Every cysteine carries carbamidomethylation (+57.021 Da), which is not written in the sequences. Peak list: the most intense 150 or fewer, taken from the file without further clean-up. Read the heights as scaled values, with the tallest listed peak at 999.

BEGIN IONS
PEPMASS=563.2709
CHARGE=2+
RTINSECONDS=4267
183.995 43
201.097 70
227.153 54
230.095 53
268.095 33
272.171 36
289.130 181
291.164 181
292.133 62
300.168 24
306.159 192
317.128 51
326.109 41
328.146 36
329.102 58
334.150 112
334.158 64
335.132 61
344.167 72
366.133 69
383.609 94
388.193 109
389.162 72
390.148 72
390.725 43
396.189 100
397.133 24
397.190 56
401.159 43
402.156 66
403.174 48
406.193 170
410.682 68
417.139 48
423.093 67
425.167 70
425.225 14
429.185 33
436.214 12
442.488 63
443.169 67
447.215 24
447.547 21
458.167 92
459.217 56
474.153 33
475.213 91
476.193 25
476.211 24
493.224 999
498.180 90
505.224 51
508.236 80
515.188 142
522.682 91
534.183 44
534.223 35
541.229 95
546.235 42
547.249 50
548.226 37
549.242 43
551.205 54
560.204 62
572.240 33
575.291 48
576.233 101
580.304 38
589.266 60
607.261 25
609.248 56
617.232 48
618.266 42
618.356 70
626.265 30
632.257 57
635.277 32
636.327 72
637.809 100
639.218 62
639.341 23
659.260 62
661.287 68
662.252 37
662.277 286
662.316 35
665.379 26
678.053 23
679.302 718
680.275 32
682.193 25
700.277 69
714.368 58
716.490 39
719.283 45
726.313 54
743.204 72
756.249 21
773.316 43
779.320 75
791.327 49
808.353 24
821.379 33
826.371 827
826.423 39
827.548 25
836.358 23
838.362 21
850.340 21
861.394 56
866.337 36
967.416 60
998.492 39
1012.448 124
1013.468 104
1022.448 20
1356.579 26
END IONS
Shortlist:
1. LWFWSDGSK, probability 0.98
Modified residues: none
Chemical formula: C55H72N12O14
Monoisotopic mass: 1124.5291 Da
Mass error: -1.6 ppm
Intensity explained: 39%
Backbone bonds with an ion: 6 of 8
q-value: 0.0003
Precursor neutral mass: 1124.527 Da
Peak assignments: 291.164 [y3] | 406.193 [y4] | 493.224 [y5] | 679.302 [y6] | 826.371 [y7] | 1012.448 [y8] | 300.168 [b2] | 389.162 [y4-NH3] | 475.213 [y5-H2O] | 476.193 [y5-NH3] | 661.287 [y6-H2O] | 662.277 [y6-NH3] | 808.353 [y7-H2O] | 607.261 [WFWS internal]

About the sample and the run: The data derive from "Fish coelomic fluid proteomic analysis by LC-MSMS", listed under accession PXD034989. Proteins were proteolysed with trypsin. These spectra were measured on timsTOF Pro.